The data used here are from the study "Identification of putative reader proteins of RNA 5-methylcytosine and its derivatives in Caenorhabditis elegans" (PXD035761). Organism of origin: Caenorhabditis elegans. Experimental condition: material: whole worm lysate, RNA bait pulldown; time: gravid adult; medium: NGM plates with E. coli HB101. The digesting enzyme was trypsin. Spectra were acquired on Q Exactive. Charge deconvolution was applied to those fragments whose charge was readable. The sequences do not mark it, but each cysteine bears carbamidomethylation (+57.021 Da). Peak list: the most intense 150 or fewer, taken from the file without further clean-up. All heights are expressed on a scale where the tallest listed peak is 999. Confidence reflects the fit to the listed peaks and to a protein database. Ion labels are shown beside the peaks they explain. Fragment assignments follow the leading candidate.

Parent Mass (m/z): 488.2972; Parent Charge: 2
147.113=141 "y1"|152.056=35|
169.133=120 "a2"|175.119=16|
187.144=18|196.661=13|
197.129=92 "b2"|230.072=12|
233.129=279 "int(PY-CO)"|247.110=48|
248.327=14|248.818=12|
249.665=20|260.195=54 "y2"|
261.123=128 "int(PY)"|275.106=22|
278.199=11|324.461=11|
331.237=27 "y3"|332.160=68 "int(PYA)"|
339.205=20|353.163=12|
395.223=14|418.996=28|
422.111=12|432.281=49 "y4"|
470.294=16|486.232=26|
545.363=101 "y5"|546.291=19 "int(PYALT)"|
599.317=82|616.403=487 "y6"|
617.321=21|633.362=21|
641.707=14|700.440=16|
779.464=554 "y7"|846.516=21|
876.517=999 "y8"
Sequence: VPYALTAIK (firm)
Calculated monoisotopic mass: 974.5801 Da
Precursor error: -0.2 ppm
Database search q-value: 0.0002
Source protein: Small ribosomal subunit protein uS13 (rps-18, O18240)
Residues the ladder does not order: none